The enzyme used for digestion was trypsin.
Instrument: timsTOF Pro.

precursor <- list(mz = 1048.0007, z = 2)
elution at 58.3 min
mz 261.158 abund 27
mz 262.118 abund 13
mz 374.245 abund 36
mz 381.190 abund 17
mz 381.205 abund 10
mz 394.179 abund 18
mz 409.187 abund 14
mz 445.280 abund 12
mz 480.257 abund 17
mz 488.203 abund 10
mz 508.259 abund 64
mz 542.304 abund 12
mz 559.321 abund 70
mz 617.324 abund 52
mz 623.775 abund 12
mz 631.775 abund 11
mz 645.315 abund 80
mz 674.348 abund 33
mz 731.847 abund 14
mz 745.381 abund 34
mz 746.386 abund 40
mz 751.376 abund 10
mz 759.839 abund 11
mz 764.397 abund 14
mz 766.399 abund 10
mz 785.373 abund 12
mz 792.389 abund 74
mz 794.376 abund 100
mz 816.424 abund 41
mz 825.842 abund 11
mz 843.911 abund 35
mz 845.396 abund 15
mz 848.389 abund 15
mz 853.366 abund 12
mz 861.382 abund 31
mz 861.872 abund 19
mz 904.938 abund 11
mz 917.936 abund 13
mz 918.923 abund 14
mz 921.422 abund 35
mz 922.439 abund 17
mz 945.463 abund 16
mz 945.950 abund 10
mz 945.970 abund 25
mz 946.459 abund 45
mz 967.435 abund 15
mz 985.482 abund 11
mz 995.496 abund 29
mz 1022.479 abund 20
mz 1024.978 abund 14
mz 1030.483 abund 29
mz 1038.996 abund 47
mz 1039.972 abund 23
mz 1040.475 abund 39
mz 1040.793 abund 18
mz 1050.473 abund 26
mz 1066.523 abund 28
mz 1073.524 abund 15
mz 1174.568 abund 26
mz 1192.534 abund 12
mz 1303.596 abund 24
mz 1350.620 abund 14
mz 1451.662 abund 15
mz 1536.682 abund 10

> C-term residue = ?
K, lysine.

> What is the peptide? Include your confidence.
GFGFVHFETQEAADNAINK
Probability: 0.99
Close rivals: none found

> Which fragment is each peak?
y2 at 261.158, b3 at 262.118, y3 at 374.245, a4 at 381.190, b4 at 409.187, y4 at 445.280, internal-ETQE at 488.203, b5 at 508.259, y5-NH3 at 542.304, y5 at 559.321, a6 at 617.324, b11-NH3++ at 631.775, b6 at 645.315, y6 at 674.348, y7 at 745.381, b14-H2O++ at 759.839, y14-H2O++ at 785.373, b7 at 792.389, y14++ at 794.376, y8 at 816.424, y15++ at 843.911, b16++ at 861.382, b17++ at 917.936, b8 at 921.422, y9 at 945.463, y17++ at 945.950, b9 at 1022.479, precursor-H2O++ at 1038.996, y10 at 1073.524, y11 at 1174.568, y12 at 1303.596, b12 at 1350.620, b14 at 1536.682

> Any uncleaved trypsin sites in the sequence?
Zero missed sites.